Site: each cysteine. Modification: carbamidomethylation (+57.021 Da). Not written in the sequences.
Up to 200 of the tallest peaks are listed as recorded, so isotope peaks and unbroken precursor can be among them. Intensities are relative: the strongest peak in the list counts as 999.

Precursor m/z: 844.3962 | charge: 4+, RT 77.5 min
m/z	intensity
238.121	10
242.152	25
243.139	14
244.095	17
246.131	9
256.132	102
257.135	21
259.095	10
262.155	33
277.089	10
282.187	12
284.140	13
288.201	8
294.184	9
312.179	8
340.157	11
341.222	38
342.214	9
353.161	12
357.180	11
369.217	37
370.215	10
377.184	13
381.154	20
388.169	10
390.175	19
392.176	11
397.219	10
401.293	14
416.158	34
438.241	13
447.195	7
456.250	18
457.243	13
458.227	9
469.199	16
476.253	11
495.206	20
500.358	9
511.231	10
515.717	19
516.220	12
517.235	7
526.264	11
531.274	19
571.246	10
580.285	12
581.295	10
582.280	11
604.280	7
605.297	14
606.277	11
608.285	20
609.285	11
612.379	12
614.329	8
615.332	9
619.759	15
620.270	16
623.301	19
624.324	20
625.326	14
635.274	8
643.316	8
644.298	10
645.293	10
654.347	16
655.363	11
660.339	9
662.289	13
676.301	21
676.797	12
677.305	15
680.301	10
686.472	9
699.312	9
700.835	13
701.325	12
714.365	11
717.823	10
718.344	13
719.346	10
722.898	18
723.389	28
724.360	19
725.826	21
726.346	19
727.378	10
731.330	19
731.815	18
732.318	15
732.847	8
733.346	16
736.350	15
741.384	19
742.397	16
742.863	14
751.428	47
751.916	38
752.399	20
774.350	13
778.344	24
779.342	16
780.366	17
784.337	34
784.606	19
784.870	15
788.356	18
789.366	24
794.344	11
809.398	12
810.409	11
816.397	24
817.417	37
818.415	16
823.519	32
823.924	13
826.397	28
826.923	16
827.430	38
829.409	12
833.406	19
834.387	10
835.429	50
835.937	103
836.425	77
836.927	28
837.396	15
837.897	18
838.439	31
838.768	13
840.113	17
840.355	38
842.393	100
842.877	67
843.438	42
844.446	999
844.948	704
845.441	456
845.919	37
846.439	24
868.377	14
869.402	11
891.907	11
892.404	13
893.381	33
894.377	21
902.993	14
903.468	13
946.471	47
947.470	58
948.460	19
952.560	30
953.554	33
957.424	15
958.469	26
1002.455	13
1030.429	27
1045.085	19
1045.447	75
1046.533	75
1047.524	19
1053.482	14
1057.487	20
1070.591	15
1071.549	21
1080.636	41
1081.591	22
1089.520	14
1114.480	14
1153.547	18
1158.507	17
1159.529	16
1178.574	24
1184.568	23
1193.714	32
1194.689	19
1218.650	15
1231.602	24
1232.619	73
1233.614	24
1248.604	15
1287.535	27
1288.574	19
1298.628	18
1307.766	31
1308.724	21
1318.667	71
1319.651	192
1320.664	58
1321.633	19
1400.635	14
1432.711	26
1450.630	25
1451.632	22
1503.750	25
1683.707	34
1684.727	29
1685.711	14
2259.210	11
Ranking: {"QLPCNHLFHDGCIVPWLEQHDSCPVCR": "90%"}
Modifications: only the fixed ones
Mass error: +16.4 ppm
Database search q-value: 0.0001
Organism: Homo sapiens
Order not fixed by the main ion series: Q1-L2, P3-H9, D10-C12, P15-W16, S22-C23, P24-R27
Ions assigned:
b2: 242.152
y6-NH3²⁺: 381.154
y7²⁺: 447.195
y8²⁺: 515.717
y8²⁺+i: 516.220
y4: 531.274
y10-H2O²⁺: 635.274
b12-H2O²⁺: 731.330
b12-NH3²⁺: 731.815
b12-NH3²⁺+i: 732.318
y6: 778.344
y6+i: 779.342
b13-NH3²⁺: 788.356
b14-H2O²⁺: 837.396
b14-NH3²⁺: 837.897
y13²⁺: 842.393
y14²⁺: 891.907
y14²⁺+i: 892.404
y7: 893.381
y7+i: 894.377
y15²⁺: 948.460
y8: 1030.429
y18²⁺: 1114.480
y9: 1158.507
y10: 1287.535
y11: 1400.635

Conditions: Sample organism: Homo sapiens. Conditions of this sample: strain: HK-2; material: cells; treatment: sodium oxalate. Proteins were subjected to digestion with trypsin. Data were collected with HCD fragmentation on Q Exactive.